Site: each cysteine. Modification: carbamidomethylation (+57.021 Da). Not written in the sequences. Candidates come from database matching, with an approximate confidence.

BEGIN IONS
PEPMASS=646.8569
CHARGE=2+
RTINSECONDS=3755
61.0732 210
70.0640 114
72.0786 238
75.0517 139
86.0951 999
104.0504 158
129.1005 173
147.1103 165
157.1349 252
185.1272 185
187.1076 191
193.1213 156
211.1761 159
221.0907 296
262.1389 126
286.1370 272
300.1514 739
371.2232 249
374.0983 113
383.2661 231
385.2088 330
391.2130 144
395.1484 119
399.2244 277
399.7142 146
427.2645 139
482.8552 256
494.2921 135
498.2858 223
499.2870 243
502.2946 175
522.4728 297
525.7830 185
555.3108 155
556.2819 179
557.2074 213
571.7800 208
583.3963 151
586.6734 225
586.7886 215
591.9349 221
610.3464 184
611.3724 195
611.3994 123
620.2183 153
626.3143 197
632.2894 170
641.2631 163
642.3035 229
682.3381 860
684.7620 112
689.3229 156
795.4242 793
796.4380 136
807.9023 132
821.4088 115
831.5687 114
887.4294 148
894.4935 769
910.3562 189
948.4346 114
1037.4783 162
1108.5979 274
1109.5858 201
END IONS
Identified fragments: imm V (72.0786), imm L/I (86.0951), y1-18 (129.1005), y1 (147.1103), a2 (157.1349), b2 (185.1272), int. ADV (286.1370), b3 (300.1514), int. ADVV (385.2088), b4 (399.2244), b5 (498.2858), b6 (611.3724), y6 (682.3381), y7 (795.4242), y8 (894.4935), y10 (1108.5979)
Putative peptide: LADVVLGYDSLK
P(correct): 99%
Modified residues: none; Molecular formula: C59H97N13O19; Precursor error: -2.4 ppm; Matched intensity: 45%; Backbone bonds with an ion: 6 of 11; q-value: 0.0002; Measured neutral mass: 1291.699 Da; Order not shown by the fragments: L1-A2, G7-L11

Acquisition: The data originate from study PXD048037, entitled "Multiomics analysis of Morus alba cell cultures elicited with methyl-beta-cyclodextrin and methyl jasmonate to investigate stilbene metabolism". This sample is of Morus alba origin. Sample conditions: material: suspension culture cells; extract: total protein, phenol extraction, tryptic digest; time: 48 h. Proteins were cut into peptides with trypsin. The mass spectrometer used was 6550 iFunnel Q-TOF LC/MS, with CID as the fragmentation method.